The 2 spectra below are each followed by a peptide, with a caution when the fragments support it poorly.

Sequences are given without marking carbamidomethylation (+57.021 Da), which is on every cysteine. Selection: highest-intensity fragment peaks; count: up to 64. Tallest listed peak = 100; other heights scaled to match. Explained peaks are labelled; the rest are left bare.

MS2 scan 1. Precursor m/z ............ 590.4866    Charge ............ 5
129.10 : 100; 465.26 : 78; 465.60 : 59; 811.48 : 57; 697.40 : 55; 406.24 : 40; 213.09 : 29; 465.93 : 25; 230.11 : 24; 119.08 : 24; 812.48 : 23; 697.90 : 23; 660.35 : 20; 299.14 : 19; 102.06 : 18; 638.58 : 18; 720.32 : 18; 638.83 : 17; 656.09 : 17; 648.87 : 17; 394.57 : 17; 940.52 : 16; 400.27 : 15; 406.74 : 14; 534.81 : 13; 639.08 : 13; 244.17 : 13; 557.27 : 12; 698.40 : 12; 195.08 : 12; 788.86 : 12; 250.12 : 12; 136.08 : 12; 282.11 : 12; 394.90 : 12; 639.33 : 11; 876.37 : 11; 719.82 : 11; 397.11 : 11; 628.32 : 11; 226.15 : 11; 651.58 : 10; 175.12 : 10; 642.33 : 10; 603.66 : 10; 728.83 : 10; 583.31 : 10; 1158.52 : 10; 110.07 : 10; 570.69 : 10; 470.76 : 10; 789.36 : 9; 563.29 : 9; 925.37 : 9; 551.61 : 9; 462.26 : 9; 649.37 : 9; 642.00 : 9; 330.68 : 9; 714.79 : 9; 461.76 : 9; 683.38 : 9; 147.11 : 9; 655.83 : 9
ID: no reliable match

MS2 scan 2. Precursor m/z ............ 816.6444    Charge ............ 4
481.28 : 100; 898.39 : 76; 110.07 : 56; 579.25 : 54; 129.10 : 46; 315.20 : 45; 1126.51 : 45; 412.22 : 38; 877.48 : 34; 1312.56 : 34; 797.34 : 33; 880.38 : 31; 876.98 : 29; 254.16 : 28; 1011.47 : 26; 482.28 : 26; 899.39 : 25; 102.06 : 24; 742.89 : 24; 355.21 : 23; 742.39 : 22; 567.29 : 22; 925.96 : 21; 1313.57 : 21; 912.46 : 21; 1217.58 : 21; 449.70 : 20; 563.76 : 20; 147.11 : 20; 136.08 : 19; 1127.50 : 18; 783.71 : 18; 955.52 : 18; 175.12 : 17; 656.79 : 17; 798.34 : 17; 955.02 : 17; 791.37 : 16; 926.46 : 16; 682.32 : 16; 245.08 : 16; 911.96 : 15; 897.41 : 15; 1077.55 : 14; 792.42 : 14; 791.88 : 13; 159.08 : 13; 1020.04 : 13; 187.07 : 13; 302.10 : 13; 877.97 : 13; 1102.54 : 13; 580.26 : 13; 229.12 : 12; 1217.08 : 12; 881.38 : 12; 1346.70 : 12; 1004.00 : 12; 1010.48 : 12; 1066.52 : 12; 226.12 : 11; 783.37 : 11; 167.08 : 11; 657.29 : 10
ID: no peptide assigned

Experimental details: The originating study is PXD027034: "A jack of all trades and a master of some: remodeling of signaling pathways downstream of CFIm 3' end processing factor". Sample species: Homo sapiens. Note that the instrument was Q Exactive HF. MS2 resolution: low (0.5 m/z tolerance).